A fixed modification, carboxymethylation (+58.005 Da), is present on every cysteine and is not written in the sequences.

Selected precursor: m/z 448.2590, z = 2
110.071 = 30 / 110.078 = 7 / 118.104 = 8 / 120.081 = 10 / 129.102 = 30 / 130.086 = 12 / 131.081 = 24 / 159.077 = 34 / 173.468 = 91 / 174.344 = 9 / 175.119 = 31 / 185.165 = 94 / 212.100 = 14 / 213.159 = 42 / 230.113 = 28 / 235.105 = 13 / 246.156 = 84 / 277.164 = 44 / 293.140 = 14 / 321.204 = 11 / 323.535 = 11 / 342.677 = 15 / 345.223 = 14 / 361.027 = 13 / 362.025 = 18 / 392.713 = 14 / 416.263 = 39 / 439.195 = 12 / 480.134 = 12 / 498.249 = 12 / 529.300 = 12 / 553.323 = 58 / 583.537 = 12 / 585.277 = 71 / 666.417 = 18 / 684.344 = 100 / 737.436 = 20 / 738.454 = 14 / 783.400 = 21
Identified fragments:
| m/z | ion |
|---|---|
| 175.119 | y1 |
| 345.223 | y3 |
| 416.263 | y4 |
| 553.323 | y5 |
| 277.164 | y5^2 |
| 666.417 | y6 |
| 737.436 | y7 |
| 159.077 | b2 |
| 230.113 | b3 |
| 212.100 | b3-H2O |
| 131.081 | a2 |
| 110.071 | Imm-H |
Proposed sequence: SAALHAGLR - very strong, 99%
Mods: none
Calculated mass: 894.5035 Da
Error: -0.1 ppm
Bond coverage: 6 of 8
Species: Homo sapiens
Peptide ends: one end was not made by the enzyme

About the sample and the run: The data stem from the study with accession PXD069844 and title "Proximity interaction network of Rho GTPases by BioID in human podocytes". The specimen is from Homo sapiens. The sample: material: immortalized podocytes, streptavidin pulldown. Cleaved with trypsin. The instrument used was Orbitrap Fusion.